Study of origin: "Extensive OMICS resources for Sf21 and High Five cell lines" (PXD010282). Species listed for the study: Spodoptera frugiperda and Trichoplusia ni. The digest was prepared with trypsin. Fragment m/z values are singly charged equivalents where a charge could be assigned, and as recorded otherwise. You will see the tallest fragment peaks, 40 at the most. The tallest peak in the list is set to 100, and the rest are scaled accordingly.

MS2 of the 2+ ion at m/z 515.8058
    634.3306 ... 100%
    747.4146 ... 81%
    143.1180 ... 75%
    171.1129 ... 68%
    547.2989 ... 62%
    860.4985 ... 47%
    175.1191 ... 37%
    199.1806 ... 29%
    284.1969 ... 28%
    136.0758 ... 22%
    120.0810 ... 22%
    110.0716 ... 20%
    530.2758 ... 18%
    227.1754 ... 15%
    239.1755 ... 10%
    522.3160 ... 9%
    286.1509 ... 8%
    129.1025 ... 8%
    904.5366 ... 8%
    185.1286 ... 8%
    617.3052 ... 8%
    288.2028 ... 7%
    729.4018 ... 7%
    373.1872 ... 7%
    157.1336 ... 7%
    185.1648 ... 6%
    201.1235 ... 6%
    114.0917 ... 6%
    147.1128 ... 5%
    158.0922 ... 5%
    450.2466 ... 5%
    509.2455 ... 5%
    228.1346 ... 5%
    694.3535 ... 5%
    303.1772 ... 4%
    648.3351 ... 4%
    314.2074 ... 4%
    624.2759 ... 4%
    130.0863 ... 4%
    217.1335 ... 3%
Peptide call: AVILSPFQR (very high)
Elemental formula: C48H79N13O12
Matched intensity: 81%
Bonds covered: 7 of 8
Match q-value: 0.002
Neutral mass: 1029.597 Da
Order taken from the database: A1-V2
Matched peaks:
120.0810  imm F
143.1180  a2
158.0922  y1-NH3
171.1129  b2
175.1191  y1
199.1806  int. IL-CO
201.1235  int. LS
227.1754  int. IL
284.1969  b3
286.1509  y2-NH3
303.1772  y2
314.2074  int. ILS
373.1872  int. PFQ
450.2466  y3
530.2758  y4-NH3
547.2989  y4
617.3052  y5-NH3
634.3306  y5
729.4018  y6-H2O
747.4146  y6
860.4985  y7